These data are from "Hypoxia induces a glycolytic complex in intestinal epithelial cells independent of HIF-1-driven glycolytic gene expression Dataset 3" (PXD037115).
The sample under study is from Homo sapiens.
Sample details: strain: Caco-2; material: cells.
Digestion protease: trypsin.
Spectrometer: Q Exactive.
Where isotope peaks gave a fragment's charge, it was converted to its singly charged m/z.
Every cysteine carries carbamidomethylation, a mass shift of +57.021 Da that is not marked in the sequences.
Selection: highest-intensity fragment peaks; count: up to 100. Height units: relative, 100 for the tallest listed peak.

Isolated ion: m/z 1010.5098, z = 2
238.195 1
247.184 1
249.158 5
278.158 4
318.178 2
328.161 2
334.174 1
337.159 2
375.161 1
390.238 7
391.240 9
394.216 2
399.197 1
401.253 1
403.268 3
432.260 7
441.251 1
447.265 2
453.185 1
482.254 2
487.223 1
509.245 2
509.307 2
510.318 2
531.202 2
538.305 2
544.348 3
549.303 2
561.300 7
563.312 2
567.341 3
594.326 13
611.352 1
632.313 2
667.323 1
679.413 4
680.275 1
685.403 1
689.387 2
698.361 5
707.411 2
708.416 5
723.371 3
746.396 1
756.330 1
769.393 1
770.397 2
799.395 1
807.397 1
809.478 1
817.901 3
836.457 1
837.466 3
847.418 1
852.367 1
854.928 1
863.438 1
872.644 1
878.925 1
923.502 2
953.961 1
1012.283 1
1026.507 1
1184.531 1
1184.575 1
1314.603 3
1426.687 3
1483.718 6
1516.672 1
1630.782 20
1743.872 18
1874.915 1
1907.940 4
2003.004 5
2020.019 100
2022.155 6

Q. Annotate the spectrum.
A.
mz,ion
432.260,y3
561.300,y4
698.361,y5
769.393,y6
1026.507,y8
1184.575,y10
1426.687,y12
1483.718,y13
1630.782,y14
1743.872,y15
953.961,y16++
390.238,b3
594.326,b5
707.411,b6
836.457,b7
923.502,b8
807.397,y14-NH3++
863.438,y15-H2O++
878.925,b15-H2O++
249.158,a2
679.413,a6
2020.019,precursor
337.159,int. QAH
453.185,int. HEW

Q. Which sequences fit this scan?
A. {"LYLFGLESAEQAHEWVK": 0.99}

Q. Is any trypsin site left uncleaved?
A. There are none.

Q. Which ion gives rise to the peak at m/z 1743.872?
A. The ion at m/z 1743.872 is y15, corresponding to the last 15 residues (LFGLESAEQAHEWVK), charge 1+.

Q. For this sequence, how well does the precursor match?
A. m/z (calc) = 1010.5124; error = -2.5 ppm.